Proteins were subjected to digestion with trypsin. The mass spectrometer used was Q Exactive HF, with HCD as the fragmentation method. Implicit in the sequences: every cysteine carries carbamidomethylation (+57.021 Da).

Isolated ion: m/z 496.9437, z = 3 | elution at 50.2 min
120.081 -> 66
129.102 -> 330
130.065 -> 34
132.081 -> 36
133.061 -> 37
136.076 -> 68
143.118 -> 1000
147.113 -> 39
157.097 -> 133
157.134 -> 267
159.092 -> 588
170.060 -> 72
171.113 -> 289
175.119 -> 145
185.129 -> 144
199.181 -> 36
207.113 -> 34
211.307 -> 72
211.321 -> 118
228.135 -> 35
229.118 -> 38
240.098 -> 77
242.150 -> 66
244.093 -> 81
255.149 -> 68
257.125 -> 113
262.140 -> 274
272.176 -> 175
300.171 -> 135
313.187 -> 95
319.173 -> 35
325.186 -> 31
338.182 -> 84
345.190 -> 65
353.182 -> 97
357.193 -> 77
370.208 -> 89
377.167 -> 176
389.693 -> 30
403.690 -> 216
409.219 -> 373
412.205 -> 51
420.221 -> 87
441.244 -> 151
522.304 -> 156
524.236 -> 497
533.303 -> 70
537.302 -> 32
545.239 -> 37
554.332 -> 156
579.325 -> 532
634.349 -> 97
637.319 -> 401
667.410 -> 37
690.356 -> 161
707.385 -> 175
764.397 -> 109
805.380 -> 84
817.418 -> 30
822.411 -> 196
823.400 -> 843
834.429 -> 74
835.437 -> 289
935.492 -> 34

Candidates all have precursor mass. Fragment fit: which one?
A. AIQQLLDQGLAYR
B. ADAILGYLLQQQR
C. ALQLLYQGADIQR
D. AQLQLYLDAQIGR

A

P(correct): 0.99
Marked peaks: Imm-Y = 136.076 | a2 = 157.134 | y1 = 175.119 | b2 = 185.129 | internal GLA = 242.150 | b3 = 313.187 | y2 = 338.182 | internal IQQ = 370.208 | y3 = 409.219 | b4 = 441.244 | y4 = 522.304 | b5-17 = 537.302 | b5 = 554.332 | y5 = 579.325 | b6 = 667.410 | y6-17 = 690.356 | y6 = 707.385 | y7-17 = 805.380 | y7 = 822.411 | y8 = 935.492